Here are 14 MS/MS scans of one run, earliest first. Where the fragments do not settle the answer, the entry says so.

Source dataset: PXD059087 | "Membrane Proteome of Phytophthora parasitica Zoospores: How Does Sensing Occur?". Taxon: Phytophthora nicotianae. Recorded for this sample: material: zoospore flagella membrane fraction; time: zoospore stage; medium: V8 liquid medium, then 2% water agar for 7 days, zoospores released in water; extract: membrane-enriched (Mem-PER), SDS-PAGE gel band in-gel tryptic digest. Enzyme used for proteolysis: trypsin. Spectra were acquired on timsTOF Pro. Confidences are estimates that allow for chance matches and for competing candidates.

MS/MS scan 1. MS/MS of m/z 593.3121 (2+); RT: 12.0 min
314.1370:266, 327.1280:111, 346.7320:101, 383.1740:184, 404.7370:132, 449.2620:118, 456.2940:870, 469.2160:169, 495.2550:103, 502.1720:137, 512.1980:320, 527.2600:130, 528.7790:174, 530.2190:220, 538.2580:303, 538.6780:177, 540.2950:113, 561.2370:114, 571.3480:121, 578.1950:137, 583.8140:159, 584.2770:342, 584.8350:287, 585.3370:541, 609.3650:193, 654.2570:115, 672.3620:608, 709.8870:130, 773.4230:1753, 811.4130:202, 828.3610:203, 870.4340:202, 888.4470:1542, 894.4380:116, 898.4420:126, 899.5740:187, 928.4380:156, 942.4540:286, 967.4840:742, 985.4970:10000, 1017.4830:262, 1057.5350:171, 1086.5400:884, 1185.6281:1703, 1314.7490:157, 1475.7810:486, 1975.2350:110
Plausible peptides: {"VTPDTSEPIAR": "confident, 99%"}
Mods: none
Calculated mass: 1184.6037 Da
Precursor neutral mass: 1184.610 Da
Order not fixed by the main ion series: P8-R11
Marked peaks: {"y9": 985.4970, "y7": 773.4230, "y8": 888.4470, "y10": 1086.5400, "y4": 456.2940, "y9-18": 967.4840, "y6": 672.3620, "y5": 585.3370, "internal-TPD": 314.1370, "y8-18": 870.4340}

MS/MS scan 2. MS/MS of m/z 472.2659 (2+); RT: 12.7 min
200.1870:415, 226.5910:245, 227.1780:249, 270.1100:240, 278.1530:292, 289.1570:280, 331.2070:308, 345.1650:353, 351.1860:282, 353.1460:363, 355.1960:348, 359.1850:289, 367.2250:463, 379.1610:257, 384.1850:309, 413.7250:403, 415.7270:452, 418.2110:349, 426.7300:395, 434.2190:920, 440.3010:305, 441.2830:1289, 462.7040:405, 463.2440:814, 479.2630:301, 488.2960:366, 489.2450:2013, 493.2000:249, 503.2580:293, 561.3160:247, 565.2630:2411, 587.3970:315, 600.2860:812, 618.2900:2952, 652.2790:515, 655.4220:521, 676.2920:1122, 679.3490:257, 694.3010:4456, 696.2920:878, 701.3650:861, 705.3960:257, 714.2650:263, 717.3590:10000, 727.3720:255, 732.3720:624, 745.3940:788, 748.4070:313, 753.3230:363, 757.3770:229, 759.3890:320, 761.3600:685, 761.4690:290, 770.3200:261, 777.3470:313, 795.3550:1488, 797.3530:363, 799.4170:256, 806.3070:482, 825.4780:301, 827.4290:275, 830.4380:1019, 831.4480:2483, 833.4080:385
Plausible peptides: {"LLVEAQ(deam)NR": "tentative, 60%", "LLVEAQN(deam)R": "tentative, 40%"}
Precursor neutral mass: 942.517 Da
Marked peaks (first sequence): {"y6": 717.3590, "y5": 618.2900, "y4": 489.2450, "y7": 830.4380, "y5-18": 600.2860, "y7(2+)": 415.7270, "y3": 418.2110, "y6(2+)": 359.1850, "b2": 227.1780}

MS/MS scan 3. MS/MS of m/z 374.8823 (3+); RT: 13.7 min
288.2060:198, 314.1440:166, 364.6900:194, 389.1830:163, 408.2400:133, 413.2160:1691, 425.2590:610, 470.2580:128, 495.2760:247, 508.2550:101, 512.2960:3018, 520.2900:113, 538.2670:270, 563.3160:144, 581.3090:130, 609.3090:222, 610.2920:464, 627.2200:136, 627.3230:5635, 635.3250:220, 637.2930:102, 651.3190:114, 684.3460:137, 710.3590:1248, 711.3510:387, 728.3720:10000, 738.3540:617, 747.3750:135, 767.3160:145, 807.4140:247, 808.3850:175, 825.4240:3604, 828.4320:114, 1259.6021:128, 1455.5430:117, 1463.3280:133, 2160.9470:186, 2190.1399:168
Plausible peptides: {"VVVPTN(deam)SHIR": "confident, 99%"}
Mods: deamidation on N6
Calculated mass: 1121.6193 Da
Precursor neutral mass: 1121.625 Da
Order not fixed by the main ion series: I9-R10
Marked peaks: {"y6": 728.3720, "y5": 627.3230, "y7": 825.4240, "y4": 512.2960, "y7(2+)": 413.2160, "y6-18": 710.3590, "y3": 425.2590, "y5-17": 610.2920, "y6-17": 711.3510, "y7-18": 807.4140, "y5-18": 609.3090, "y2": 288.2060, "y6(2+)": 364.6900, "y3-17": 408.2400}

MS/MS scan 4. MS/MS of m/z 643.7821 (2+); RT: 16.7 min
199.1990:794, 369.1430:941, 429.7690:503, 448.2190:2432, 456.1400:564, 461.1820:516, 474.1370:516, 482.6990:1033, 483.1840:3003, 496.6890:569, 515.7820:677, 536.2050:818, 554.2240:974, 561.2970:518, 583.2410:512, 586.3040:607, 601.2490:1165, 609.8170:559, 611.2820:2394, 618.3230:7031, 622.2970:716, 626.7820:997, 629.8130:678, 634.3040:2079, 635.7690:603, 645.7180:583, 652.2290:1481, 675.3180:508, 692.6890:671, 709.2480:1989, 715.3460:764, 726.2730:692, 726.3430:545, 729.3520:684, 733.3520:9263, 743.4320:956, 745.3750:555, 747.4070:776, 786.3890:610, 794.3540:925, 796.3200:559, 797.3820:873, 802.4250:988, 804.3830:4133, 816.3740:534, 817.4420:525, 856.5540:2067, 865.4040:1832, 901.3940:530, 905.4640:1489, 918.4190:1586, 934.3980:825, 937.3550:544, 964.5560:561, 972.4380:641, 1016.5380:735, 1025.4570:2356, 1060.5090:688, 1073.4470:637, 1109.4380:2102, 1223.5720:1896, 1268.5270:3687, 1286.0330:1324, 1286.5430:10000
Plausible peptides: {"VN(-nh3)GDNADGIDASR": "tentative, 60%", "VNGDN(-nh3)ADGIDASR": "doubtful, 5%"}
Precursor neutral mass: 1285.550 Da
Marked peaks (first sequence): {"y7": 733.3520, "y6": 618.3230, "y8": 804.3830, "b5": 483.1840, "y4": 448.2190, "b8-17": 709.2480, "y9": 918.4190, "b7-17": 652.2290, "b6": 554.2240, "b4": 369.1430, "b6-18": 536.2050, "y7-18": 715.3460, "b8": 726.2730, "y11-17": 1073.4470, "y8-18": 786.3890, "b10-17": 937.3550, "y9-17": 901.3940, "y5": 561.2970}

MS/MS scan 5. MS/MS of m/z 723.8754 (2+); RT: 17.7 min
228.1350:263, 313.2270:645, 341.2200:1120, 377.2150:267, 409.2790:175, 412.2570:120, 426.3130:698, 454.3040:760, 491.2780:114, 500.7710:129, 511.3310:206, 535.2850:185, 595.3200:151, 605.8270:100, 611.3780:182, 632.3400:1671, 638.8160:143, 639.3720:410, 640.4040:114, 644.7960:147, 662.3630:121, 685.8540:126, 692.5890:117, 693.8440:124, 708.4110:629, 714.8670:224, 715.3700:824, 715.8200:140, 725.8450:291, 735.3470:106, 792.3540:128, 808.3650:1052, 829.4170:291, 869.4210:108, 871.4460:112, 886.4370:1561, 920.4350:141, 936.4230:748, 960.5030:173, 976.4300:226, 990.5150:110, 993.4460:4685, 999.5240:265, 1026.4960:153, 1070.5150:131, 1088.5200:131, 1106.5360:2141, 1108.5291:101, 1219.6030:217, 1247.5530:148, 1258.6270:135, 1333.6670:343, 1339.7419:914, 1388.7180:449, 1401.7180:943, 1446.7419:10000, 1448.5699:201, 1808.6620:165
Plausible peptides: {"LGGLIGQC(cam)P(ox)GTTTR": "leaning, 70%"}
Precursor neutral mass: 1445.736 Da
Marked peaks: {"prec": 1446.7419, "y9": 993.4460, "y10": 1106.5360, "b4": 341.2200, "y7": 808.3650, "b5": 454.3040, "y8": 936.4230, "a4": 313.2270, "y13": 1333.6670, "y3": 377.2150, "b3": 228.1350, "prec-18(2+)": 714.8670, "y11": 1219.6030, "b6": 511.3310, "y5": 535.2850, "y12(2+)": 638.8160, "y12-18": 1258.6270, "y10-18": 1088.5200, "internal-LIGQ": 412.2570}

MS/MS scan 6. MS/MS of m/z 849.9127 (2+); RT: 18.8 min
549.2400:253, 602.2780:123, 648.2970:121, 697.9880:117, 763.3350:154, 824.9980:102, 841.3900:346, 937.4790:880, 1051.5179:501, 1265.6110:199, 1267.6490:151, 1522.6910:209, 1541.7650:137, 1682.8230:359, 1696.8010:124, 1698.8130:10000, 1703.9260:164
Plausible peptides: {"TGFQDVNPQDEHALK": "fairly confident, 90%"}
Mods: none
Calculated mass: 1697.8009 Da
Precursor neutral mass: 1697.811 Da
Order not fixed by the main ion series: T1-Q4, P8-K15
Marked peaks: {"prec": 1698.8130, "y8": 937.4790, "y9": 1051.5179, "prec-17(2+)": 841.3900, "b5": 549.2400, "y11": 1265.6110, "b6": 648.2970}

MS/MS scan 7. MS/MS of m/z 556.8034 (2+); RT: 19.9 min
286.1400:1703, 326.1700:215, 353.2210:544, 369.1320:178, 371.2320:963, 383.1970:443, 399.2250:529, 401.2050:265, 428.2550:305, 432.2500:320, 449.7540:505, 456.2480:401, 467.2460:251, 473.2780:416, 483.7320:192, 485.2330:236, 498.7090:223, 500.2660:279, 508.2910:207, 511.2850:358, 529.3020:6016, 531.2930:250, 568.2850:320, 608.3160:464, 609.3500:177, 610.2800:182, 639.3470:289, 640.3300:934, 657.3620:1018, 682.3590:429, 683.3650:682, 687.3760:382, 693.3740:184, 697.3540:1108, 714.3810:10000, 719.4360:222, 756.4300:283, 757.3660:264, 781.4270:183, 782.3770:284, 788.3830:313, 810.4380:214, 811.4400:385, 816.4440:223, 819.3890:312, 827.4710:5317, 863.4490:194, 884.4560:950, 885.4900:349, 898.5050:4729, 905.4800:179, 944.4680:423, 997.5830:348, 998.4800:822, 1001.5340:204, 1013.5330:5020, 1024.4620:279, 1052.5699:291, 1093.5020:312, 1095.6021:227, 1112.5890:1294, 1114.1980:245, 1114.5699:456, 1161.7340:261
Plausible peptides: {"VDALGQPIDGK": "confident, 99%"}
Mods: none
Calculated mass: 1111.5873 Da
Precursor neutral mass: 1111.592 Da
Order not fixed by the main ion series: I8-K11
Marked peaks: {"y7": 714.3810, "y5": 529.3020, "y8": 827.4710, "y10": 1013.5330, "y9": 898.5050, "b3": 286.1400, "y7-17": 697.3540, "y6": 657.3620, "a4": 371.2320, "y6-17": 640.3300, "b4": 399.2250, "y9(2+)": 449.7540, "internal-PIDG": 383.1970, "b5": 456.2480, "y5-18": 511.2850, "y4": 432.2500, "a5": 428.2550, "y6-18": 639.3470, "y8-17": 810.4380}

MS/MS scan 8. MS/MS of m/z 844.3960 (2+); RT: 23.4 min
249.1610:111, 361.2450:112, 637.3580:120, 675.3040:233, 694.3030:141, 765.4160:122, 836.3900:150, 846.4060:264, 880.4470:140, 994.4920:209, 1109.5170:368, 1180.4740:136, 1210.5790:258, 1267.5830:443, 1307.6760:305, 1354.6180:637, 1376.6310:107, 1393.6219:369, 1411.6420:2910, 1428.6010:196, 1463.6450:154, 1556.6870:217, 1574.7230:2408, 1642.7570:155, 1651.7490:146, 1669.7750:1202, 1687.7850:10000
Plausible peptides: {"IYGSGTDNNEQ(deam)FTLK": "tentative, 50%", "IYGSGTDNN(deam)EQFTLK": "tentative, 45%"}
Precursor neutral mass: 1686.777 Da
Marked peaks (first sequence): {"prec": 1687.7850, "y13": 1411.6420, "y14": 1574.7230, "y12": 1354.6180, "y11": 1267.5830, "y13-18": 1393.6219, "y9": 1109.5170, "y10": 1210.5790, "y14-18": 1556.6870, "y8": 994.4920, "b13": 1428.6010, "b7": 694.3030, "y7": 880.4470, "b11": 1180.4740, "y5": 637.3580, "y3": 361.2450, "a2": 249.1610}

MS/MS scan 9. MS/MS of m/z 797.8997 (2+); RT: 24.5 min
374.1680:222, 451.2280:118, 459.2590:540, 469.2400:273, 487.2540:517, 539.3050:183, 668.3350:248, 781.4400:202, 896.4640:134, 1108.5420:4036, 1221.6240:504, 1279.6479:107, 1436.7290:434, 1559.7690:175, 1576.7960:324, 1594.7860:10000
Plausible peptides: {"ASTGGIPDDLEHAVGR": "fairly confident, 90%"}
Mods: none
Calculated mass: 1593.7747 Da
Precursor neutral mass: 1593.785 Da
Order not fixed by the main ion series: A1-S2, T3-G5, P7-D8, L10-E11, H12-R16
Marked peaks: {"prec": 1594.7860, "y10": 1108.5420, "a6": 459.2590, "b6": 487.2540, "y11": 1221.6240, "y14": 1436.7290, "b6-18": 469.2400, "b5": 374.1680, "y7": 781.4400, "y5": 539.3050, "y8": 896.4640, "internal-LEHA": 451.2280}

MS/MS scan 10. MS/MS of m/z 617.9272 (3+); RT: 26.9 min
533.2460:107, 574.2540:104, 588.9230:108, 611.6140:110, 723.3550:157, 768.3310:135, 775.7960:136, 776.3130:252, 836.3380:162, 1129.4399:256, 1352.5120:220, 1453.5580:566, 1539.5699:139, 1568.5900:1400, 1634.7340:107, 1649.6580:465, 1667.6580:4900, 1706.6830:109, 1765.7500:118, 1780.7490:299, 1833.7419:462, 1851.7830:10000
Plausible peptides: {"ALVDTYESPDHYFEK plus a calcium ion in place of two protons (+37.947 Da), site not determined": "tentative, 40%"}
Precursor neutral mass: 1850.760 Da
Marked peaks: {"prec": 1851.7830, "y13": 1667.6580, "y12": 1568.5900, "y11": 1453.5580, "y13-18": 1649.6580, "y14": 1780.7490, "b10": 1129.4399, "y10": 1352.5120, "y5": 723.3550, "y12-18(2+)": 775.7960}

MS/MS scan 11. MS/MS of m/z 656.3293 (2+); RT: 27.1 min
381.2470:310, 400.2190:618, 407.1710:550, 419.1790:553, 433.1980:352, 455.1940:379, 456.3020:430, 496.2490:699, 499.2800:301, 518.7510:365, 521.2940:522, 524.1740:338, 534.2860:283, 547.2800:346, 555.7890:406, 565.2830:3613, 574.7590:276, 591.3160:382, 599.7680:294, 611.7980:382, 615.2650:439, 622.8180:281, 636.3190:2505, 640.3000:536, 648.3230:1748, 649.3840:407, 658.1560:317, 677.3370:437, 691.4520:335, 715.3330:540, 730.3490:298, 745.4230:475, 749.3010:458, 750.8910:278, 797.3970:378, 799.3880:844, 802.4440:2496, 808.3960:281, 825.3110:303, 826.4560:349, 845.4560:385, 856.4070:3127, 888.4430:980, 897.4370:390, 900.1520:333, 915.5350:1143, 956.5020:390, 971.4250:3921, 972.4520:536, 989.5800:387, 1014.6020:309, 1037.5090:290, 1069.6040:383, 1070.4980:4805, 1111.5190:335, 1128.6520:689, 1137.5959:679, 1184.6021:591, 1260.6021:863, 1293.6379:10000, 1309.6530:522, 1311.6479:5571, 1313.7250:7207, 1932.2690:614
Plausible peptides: {"QLVDGYAPFC(pam)K": "leaning, 65%"}
Precursor neutral mass: 1310.644 Da
Marked peaks: {"prec": 1311.6479, "y9": 1070.4980, "y8": 971.4250, "y4": 565.2830, "y7": 856.4070, "y5": 636.3190, "y6": 799.3880, "b5-17": 496.2490, "internal-PFC(pam)": 419.1790, "b7-17": 730.3490}

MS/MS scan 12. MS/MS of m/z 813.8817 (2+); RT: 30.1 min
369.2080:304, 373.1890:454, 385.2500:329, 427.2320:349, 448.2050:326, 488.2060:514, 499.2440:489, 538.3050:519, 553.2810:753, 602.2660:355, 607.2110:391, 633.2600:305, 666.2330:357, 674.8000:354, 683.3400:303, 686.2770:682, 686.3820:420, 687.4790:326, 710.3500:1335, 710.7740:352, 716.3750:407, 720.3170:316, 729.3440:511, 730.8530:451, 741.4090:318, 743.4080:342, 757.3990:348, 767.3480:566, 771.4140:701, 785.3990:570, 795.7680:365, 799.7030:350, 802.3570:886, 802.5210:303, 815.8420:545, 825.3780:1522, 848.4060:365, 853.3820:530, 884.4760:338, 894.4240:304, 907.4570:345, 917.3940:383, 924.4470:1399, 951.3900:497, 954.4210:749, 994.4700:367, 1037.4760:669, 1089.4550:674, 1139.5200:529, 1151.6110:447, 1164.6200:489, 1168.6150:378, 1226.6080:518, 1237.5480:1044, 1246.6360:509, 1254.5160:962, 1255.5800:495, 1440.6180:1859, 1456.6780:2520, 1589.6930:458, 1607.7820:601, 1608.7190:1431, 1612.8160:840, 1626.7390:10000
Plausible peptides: {"GLW(ox)DNTVDGDSLYR": "leaning, 70%"}
Precursor neutral mass: 1625.749 Da
Marked peaks: {"prec": 1626.7390, "y7": 825.3780, "y8": 924.4470, "y6": 710.3500, "y11-17": 1237.5480, "b7": 802.3570, "b6-17": 686.2770, "b10": 1089.4550, "y10": 1139.5200, "y4": 538.3050, "b4": 488.2060, "b3": 373.1890, "b8": 917.3940, "b5": 602.2660, "y12-17(2+)": 720.3170}

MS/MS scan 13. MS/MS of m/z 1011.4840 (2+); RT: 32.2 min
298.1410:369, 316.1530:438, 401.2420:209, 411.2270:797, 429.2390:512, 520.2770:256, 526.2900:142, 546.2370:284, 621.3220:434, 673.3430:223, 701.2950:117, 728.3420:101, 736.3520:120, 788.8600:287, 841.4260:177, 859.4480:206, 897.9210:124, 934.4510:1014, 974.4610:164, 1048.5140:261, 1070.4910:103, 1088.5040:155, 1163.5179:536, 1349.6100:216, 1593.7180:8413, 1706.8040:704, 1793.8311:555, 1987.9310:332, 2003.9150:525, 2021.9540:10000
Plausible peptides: {"VESIPFWDNPTDTSANTK": "confident, 99%"}
Mods: none
Calculated mass: 2020.9378 Da
Precursor neutral mass: 2020.953 Da
Order not fixed by the main ion series: V1-E2, P10-T11, S14-K18
Marked peaks: {"prec": 2021.9540, "y14": 1593.7180, "y9": 934.4510, "b4-18": 411.2270, "y15": 1706.8040, "y16": 1793.8311, "y11": 1163.5179, "b4": 429.2390, "b3": 316.1530, "y6": 621.3220, "b3-18": 298.1410, "y14-17(2+)": 788.8600, "internal-PFWD": 546.2370, "y5": 520.2770, "b6": 673.3430, "y12": 1349.6100, "a4": 401.2420, "b7": 859.4480, "b7-18": 841.4260, "b8": 974.4610, "b9": 1088.5040, "b5": 526.2900, "y7": 736.3520, "b9-18": 1070.4910}

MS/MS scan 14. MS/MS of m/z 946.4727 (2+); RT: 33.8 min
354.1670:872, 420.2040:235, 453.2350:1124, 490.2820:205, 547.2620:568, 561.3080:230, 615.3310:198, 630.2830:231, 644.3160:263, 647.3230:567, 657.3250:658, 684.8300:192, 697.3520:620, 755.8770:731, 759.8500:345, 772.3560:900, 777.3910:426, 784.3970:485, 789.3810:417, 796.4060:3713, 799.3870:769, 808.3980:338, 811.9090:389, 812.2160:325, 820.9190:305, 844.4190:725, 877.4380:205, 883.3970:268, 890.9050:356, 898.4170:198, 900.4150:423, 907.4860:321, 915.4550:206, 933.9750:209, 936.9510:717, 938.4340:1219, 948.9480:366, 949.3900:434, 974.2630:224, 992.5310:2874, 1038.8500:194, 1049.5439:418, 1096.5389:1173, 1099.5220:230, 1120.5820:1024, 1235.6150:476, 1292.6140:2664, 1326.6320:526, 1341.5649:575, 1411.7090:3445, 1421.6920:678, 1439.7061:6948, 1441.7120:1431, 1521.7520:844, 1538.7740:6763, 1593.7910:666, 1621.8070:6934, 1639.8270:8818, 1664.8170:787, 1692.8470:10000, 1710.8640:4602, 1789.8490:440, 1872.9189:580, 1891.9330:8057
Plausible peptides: {"AIVHDM(ox)LPVGADGFVTAY": "fairly confident, 95%"}
Mods: oxidation on M6
Calculated mass: 1890.9186 Da
Precursor neutral mass: 1890.931 Da
Order not fixed by the main ion series: A1-L7, P8-V9, G13-F14
Marked peaks: {"b17-18": 1692.8470, "b16": 1639.8270, "prec": 1891.9330, "b14": 1439.7061, "b16-18": 1621.8070, "b15": 1538.7740, "b17": 1710.8640, "b7": 796.4060, "a14": 1411.7090, "b9": 992.5310, "y11": 1096.5389, "y4": 453.2350, "b11": 1120.5820, "y7": 772.3560, "y3": 354.1670, "b14-18": 1421.6920, "y6": 657.3250, "b12": 1235.6150, "y9": 900.4150, "b10": 1049.5439}